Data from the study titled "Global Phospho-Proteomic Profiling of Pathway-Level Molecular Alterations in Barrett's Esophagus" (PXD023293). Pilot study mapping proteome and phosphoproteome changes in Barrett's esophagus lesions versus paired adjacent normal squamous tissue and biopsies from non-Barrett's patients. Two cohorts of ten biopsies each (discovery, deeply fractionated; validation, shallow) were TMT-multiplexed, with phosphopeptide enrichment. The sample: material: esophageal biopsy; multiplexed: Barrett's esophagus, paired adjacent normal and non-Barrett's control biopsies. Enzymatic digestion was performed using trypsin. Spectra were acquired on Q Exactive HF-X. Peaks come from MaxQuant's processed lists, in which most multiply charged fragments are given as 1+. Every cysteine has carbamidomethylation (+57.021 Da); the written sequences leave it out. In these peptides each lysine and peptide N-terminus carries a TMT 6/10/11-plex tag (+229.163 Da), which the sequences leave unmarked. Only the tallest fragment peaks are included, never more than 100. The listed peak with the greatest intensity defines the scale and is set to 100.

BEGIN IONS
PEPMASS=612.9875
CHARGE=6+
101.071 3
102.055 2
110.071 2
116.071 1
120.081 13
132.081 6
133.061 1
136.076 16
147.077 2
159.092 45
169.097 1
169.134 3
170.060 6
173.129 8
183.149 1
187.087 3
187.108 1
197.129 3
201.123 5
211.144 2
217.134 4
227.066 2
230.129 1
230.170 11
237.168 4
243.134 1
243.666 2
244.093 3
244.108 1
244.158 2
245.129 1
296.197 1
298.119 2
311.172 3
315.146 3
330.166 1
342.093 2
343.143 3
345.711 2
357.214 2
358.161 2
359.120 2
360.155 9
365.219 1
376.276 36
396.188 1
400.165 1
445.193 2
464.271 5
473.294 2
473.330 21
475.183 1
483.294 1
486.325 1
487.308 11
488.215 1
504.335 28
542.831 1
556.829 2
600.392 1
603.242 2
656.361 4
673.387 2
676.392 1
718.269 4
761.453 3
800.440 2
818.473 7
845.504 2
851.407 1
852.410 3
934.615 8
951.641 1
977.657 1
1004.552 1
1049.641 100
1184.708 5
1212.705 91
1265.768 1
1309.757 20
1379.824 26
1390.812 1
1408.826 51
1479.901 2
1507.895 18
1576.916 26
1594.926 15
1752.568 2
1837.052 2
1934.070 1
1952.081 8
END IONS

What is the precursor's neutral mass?
3671.881 Da, which is the difference m/z − 1.00728 multiplied by 6.

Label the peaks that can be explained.
376.276 y_1; 504.335 y_2; 345.711 y_3++; 761.453 y_4; 818.473 y_5; 1004.552 y_6; 464.271 b_2; 934.615 b_4; 1049.641 b_5; 1212.705 b_6; 1309.757 b_7; 1408.826 b_8; 1507.895 b_9; 1594.926 b_10; 1837.052 b_12; 1952.081 b_13; 486.325 y_2-H2O; 487.308 y_2-NH3; 244.158 y_2-NH3++; 673.387 y_3-NH3; 852.410 y_12-H2O++; 1390.812 b_8-H2O; 1576.916 b_10-H2O; 845.504 b_11-H2O++; 1934.070 b_13-H2O; 1184.708 a_6; 1479.901 a_9; 169.097 int VS-H2O; 169.134 int PV-CO; 173.129 int SI-CO; 187.108 int VS; 197.129 int PV; 201.123 int SI; 217.134 int PF-CO; 243.134 int IE; 244.093 int DQ; 244.108 int WG; 245.129 int PF; 296.197 int PVV; 315.146 int WQ; 330.166 int SIE; 358.161 int IED; 359.120 int DQD; 360.155 int DPF; 445.193 int SIED; 473.294 int KD; 475.183 int DPFD; 488.215 int PFDQ; 603.242 int PFDQD; 718.269 int PFDQDD; 101.071 Imm-Q; 102.055 Imm-E; 120.081 Imm-F; 136.076 Imm-Y; 159.092 Imm-W; 230.170 intact tag

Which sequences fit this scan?
1. SFIKDYPVVSIEDPFDQDDWGAWQK, probability 0.99

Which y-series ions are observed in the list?
y1, y2, y3, y4, y5 and y6.

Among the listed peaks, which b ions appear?
b2, b4, b5, b6, b7, b8, b9, b10, b12 and b13.